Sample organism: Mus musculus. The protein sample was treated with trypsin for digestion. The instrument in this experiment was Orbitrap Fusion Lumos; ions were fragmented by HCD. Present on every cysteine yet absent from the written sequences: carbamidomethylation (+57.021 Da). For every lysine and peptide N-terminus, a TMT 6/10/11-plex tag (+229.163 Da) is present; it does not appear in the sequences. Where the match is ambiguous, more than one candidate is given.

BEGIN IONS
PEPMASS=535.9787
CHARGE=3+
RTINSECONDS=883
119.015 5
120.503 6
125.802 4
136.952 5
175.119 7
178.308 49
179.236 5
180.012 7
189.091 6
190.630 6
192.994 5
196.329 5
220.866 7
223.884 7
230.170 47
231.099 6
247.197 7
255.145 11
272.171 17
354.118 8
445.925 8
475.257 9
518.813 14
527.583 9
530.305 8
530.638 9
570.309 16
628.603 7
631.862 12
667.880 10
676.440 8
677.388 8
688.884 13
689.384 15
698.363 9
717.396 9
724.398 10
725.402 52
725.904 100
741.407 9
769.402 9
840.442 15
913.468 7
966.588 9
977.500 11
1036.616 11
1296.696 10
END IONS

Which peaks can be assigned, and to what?
175.119: y1 +R
272.171: y2 +P
1036.616: y8
518.813: y8++
631.862: y10++ +PE
570.309: b4
698.363: b6 +AG
769.402: b7 +A
840.442: b8 +A
977.500: b9 +H
667.880: b10++ +K
255.145: y2-NH3
741.407: a7
530.305: precursor-NH3+++
230.170: intact tag
530.638: precursor-NH3+++ 13C

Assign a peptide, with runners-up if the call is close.
1. GGPEAGAAHKPR	very high, 99%